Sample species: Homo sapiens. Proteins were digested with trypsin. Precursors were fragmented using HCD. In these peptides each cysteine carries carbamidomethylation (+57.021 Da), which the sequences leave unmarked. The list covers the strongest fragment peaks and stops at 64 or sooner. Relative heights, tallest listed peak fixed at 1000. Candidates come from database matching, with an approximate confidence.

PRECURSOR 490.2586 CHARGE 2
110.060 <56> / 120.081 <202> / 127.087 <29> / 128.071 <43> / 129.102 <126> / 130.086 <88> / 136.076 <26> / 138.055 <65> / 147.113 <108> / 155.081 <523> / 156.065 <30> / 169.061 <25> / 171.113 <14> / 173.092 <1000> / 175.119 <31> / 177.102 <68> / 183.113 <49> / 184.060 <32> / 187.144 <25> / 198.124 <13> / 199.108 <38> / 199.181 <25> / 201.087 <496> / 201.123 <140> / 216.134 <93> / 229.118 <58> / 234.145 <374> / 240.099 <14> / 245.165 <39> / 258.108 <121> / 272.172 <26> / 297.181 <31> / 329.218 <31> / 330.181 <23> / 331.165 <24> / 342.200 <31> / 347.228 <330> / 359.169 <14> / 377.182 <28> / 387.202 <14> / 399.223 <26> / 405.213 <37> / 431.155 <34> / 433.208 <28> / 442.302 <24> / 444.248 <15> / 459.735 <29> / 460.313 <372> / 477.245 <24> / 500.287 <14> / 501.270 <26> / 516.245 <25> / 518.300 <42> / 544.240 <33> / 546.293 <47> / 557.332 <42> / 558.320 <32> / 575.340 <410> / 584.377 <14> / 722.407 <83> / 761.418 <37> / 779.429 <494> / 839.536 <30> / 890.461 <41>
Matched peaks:
- 120.08: F immonium
- 129.10: y1-H2O
- 130.09: y1-NH3
- 147.11: y1
- 173.09: a2
- 183.11: internal LS-H2O
- 201.09: b2
- 201.12: internal LS
- 216.13: y2-H2O
- 229.12: internal N[Deamidated]L
- 234.15: y2
- 240.10: b3-H2O
- 258.11: b3
- 329.22: y3-H2O
- 342.20: internal N[Deamidated]LL
- 347.23: y3
- 433.21: internal GFN[Deamidated]L
- 442.30: y4-H2O
- 460.31: y4
- 557.33: y5-H2O
- 575.34: y5
- 722.41: y6
- 761.42: y7-H2O
- 779.43: y7
- 890.46: y8-H2O
Sequence: AEGFN[Deamidated]LLSK (0.99)
Molecular formula: C44H70N10O15; Precursor error: +0.4 ppm; Matched intensity: 74%; Measured neutral mass: 978.503 Da; Residues the ladder does not order: A1-E2